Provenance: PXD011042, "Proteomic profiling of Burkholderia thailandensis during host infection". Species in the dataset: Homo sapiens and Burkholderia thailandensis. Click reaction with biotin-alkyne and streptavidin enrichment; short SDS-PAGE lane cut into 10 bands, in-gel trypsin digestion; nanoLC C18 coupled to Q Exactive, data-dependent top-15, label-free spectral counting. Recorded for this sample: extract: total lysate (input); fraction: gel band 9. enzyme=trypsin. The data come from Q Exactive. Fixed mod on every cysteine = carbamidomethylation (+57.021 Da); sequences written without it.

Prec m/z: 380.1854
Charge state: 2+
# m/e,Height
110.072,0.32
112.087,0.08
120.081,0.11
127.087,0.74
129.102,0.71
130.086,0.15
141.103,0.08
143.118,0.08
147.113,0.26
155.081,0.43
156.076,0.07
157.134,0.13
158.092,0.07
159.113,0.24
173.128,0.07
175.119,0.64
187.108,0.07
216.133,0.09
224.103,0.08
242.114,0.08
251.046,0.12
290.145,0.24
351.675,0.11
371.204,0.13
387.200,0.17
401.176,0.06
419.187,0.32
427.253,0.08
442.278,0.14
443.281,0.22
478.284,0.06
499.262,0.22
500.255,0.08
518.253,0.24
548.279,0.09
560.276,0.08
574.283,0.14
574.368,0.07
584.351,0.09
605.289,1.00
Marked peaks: 112.09 (R-NH3 immonium), 127.09 (a2), 155.08 (b2), 158.09 (y1-NH3), 159.11 (SV-CO internal), 175.12 (y1), 187.11 (SV internal), 224.10 (b3-H2O), 242.11 (b3), 290.15 (y2), 351.68 (y6²⁺), 401.18 (y3-H2O), 419.19 (y3), 518.25 (y4), 605.29 (y5)
Top hit: GPSVEDR
Probability: 99%
PTMs: none
Monoisotopic mass: 758.3559 Da
Intensity explained: 54%
Cleavages seen: 6 of 6
Source protein: PspA/IM30 family protein (C7S16_1101, A0AAW9D4S7)
Organism: Burkholderia thailandensis
Measured neutral mass: 758.356 Da